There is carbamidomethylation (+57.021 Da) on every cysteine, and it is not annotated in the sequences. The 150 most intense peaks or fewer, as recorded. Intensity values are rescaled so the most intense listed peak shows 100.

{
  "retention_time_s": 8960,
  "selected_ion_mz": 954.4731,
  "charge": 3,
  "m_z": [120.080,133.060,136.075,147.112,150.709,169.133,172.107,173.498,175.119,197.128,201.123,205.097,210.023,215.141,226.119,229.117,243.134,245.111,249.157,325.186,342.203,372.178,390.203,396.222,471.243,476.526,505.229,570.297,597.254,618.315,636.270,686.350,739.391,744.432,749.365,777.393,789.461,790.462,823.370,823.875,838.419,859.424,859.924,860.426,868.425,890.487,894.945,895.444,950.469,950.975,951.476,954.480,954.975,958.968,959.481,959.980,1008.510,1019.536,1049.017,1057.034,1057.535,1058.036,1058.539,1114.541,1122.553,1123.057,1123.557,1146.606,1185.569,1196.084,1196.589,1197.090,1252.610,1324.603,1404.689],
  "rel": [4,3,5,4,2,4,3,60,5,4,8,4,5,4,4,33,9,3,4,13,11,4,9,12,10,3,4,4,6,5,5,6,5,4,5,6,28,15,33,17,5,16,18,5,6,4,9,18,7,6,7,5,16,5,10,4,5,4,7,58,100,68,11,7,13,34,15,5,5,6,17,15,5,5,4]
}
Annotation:
- 175.119: y(1)
- 789.461: y(7)
- 1146.606: y(10)
- 1404.689: y(12)
- 859.424: y(15)²⁺
- 894.945: y(16)²⁺
- 958.968: y(17)²⁺
- 1008.510: y(18)²⁺
- 1057.034: y(19)²⁺
- 1122.553: y(20)²⁺
- 1196.084: y(21)²⁺
- 229.117: b(2)
- 342.203: b(3)
- 471.243: b(4)
- 618.315: b(5)
- 749.365: b(6)
- 950.469: y(17)-NH3²⁺
- 201.123: a(2)
- 325.186: int PVQ
- 372.178: int EIE
- 390.203: int IEF
- 396.222: int PVQA
- 120.080: imm. F
- 790.462: y(7) M+1
- 859.924: y(15)²⁺ M+1
- 860.426: y(15)²⁺ M+2
- 895.444: y(16)²⁺ M+1
- 950.975: y(17)-NH3²⁺ M+1
- 951.476: y(17)-NH3²⁺ M+2
- 1057.535: y(19)²⁺ M+1
- 1058.036: y(19)²⁺ M+2
- 1058.539: y(19)²⁺ M+3
- 1123.057: y(20)²⁺ M+1
- 1123.557: y(20)²⁺ M+2
Match: VEIEFMPVQAPSEEEKNDPVLFASR, probability 99%
Modified residues: none; Molecular formula: C127H197N31O42S; Calculated monoisotopic mass: 2860.3953 Da; Error: +0.8 ppm; Cleavages seen: 13 of 24; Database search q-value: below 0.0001; Residues the ladder does not order: V1-E2, P11-E13, K16-D18, P19-S24

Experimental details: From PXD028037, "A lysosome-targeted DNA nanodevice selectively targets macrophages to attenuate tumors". Organism of origin: Mus musculus. Digestion: trypsin. Setup: Orbitrap Fusion Lumos, HCD.